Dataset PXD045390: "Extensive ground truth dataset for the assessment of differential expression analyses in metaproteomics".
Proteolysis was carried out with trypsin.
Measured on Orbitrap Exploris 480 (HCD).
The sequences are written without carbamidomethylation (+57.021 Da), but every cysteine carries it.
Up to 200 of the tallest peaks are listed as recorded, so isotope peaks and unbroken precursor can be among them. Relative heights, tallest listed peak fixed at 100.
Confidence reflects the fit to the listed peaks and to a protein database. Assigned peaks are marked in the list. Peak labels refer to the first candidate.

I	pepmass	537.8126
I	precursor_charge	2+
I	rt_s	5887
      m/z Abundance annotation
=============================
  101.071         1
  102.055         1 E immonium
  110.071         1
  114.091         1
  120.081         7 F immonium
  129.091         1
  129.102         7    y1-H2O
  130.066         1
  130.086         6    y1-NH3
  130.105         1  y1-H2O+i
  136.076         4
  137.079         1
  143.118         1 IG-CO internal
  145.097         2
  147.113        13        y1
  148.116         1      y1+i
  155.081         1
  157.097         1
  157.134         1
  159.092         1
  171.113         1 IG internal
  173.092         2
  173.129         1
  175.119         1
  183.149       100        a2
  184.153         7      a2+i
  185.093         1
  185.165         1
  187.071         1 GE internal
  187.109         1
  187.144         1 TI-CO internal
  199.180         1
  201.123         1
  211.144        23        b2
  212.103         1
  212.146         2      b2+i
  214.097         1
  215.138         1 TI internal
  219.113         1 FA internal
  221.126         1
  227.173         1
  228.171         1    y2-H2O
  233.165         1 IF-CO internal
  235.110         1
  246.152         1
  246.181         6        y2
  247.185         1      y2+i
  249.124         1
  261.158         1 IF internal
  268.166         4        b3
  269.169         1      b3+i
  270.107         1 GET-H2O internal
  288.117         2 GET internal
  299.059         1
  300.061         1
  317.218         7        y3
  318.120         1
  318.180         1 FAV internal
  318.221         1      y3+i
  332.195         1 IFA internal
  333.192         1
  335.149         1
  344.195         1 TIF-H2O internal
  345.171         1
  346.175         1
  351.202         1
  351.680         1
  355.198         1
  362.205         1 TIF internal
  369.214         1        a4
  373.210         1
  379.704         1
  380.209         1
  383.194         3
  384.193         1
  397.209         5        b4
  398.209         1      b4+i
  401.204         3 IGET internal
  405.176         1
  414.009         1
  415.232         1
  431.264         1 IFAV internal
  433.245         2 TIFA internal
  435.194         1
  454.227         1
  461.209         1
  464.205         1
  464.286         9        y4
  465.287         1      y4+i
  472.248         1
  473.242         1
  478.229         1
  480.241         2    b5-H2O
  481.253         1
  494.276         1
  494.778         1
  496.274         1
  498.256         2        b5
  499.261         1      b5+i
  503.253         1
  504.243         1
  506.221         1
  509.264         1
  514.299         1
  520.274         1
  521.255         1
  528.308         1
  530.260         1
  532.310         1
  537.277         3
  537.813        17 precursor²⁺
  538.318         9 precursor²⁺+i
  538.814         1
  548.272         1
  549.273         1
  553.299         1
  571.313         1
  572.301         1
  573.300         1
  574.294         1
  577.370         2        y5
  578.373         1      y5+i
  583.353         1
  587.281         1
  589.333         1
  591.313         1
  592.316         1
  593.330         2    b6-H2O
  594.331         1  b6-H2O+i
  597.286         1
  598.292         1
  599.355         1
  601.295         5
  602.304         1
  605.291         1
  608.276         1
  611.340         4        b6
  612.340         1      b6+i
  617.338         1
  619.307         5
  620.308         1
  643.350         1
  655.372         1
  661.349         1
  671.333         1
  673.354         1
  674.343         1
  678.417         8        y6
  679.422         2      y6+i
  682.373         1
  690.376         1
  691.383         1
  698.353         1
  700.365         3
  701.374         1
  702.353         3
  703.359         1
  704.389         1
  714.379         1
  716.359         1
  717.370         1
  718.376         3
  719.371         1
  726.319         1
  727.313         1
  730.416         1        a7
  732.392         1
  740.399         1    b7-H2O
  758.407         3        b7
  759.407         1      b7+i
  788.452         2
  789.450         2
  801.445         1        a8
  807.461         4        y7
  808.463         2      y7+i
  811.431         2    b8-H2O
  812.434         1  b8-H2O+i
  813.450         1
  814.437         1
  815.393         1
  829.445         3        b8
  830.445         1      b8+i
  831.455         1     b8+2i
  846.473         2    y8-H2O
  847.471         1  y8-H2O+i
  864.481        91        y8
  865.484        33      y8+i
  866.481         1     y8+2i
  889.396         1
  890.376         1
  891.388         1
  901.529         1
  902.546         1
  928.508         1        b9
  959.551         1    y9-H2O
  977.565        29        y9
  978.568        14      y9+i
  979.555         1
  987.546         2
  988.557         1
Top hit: PIGETIFAVK
Match confidence: 0.99
Modified residues: none
Elemental formula: C51H83N11O14
Explained intensity: 81%
Bond coverage: 9 of 9
Protein match: ATP-binding component of ABC transporter protein (RL3616, Q1MD72)
Protein's organism: Rhizobium johnstonii
Termini: one end was not made by the enzyme